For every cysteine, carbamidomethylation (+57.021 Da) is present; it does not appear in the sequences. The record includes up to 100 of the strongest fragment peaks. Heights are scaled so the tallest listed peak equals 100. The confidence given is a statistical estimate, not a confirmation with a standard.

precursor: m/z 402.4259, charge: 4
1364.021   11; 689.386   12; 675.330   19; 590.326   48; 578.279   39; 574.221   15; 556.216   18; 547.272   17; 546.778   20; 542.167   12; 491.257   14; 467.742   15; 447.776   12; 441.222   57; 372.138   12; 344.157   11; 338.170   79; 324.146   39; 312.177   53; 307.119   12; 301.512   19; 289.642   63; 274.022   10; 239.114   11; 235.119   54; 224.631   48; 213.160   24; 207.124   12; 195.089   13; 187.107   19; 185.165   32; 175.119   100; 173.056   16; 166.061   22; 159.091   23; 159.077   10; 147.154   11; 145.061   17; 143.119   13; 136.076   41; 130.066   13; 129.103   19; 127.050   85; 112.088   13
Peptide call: GDWHTGYDPHEHR (prob. 0.99)
PTMs: none
Formula: C70H91N23O22
Precursor mass error: +2.2 ppm
Matched intensity: 54%
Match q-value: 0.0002
Taxon: Streptomyces peucetius
Neutral mass: 1605.674 Da
Residues whose order the peaks leave open: G1-D2, W3-D8
Assignments: 112.088 -> immonium R-NH3, 136.076 -> immonium Y, 145.061 -> a2, 159.077 -> TG internal, 159.091 -> immonium W, 173.056 -> b2, 175.119 -> y1, 207.124 -> PH-CO internal, 235.119 -> PH internal, 239.114 -> HT internal, 289.642 -> y4++, 312.177 -> y2, 324.146 -> WH internal, 338.170 -> y5++, 441.222 -> y3, 578.279 -> y4, 675.330 -> y5

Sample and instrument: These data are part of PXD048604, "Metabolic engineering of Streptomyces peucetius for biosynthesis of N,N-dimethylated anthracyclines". This one is from Streptomyces peucetius subsp. caesius. Proteins were proteolysed with trypsin. The instrument was Q Exactive HF, and the fragmentation method was HCD.